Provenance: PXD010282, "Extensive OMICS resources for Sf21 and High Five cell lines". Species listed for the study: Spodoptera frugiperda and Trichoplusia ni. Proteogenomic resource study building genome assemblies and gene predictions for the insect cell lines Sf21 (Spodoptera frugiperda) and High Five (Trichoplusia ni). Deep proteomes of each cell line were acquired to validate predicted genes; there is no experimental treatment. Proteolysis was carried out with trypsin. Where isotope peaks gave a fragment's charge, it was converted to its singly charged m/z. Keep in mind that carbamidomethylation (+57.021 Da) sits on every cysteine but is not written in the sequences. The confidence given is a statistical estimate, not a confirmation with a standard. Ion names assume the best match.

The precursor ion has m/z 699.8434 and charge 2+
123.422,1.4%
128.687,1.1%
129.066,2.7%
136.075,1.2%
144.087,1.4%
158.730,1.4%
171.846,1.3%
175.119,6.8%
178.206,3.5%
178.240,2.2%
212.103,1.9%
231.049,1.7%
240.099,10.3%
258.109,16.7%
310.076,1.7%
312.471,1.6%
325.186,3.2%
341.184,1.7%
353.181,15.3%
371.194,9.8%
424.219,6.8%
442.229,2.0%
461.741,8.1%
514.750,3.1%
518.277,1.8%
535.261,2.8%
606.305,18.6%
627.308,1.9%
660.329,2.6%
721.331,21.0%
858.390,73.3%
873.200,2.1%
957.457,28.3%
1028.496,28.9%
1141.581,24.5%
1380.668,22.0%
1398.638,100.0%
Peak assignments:
y_1 +R	175.119
y_5	535.261
y_6 +A	606.305
y_7 +D	721.331
y_8 +H	858.390
y_9 +V	957.457
y_10 +A	1028.496
y_10(2+)	514.750
y_11 +L	1141.581
b_2 +EQ	258.109
b_3 +L	371.194
b_4 +A	442.229
b_2-H2O	240.099
b_3-H2O	353.181
b_4-H2O	424.219
Top candidate: EQLAVHDAMASAR (0.99)
Modified residues: none
Calculated monoisotopic mass: 1397.6721 Da
Neutral mass: 1397.672 Da